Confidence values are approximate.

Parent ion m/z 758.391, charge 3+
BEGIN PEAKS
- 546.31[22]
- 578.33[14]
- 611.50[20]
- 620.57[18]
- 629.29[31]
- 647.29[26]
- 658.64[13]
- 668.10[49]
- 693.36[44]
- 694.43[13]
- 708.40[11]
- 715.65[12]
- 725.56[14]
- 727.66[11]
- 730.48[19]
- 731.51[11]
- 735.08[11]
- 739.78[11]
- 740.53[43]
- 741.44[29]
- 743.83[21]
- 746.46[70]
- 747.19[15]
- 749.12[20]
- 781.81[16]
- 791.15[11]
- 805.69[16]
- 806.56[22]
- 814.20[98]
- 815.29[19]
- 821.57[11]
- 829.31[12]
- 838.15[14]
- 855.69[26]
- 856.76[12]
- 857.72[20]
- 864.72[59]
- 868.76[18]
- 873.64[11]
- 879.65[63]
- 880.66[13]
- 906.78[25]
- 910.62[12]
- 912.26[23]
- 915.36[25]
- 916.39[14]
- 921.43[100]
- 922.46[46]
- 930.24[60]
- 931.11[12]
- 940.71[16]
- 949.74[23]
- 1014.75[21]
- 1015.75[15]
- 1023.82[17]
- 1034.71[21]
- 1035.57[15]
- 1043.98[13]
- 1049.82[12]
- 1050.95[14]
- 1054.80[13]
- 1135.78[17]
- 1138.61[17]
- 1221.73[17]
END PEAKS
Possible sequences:
* VSDIMTPAPLITIDLDDSTQK | 0.99
Modifications: none | Calculated mass: 2272.1508 Da | Intensity explained: 46% | Cleavages seen: 11 of 20 | Precursor neutral mass: 2272.151 Da | Stretches of unproven order: V1-S2, D3-I4, P7-I11, D17-S18, T19-K21
Fragment matches:
- 546.31: b5
- 578.33: y5
- 620.57: b12++
- 629.29: b6-H2O
- 647.29: b6
- 668.10: b13-H2O++
- 693.36: y6
- 694.43: y6 13C
- 791.15: b15++
- 806.56: y7
- 814.20: y15++
- 864.72: y16++
- 921.43: y8
- 922.46: y8 13C
- 930.24: y17++
- 949.74: b18++
- 1034.71: y9
- 1035.57: y9 13C
- 1043.98: y19++
- 1138.61: b11

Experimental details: The sample: run type: fraction series; organism: Methanosaeta and Candidatus Velamenicoccus archaeovorus (enrichment culture); material: cells; medium: methanogenic medium with limonene as carbon source; fraction: gel slice 10. Cleaved with trypsin. Spectra were recorded on LTQ Orbitrap Velos using CID fragmentation. Fragments were measured at unit resolution, so match them within 0.5 m/z.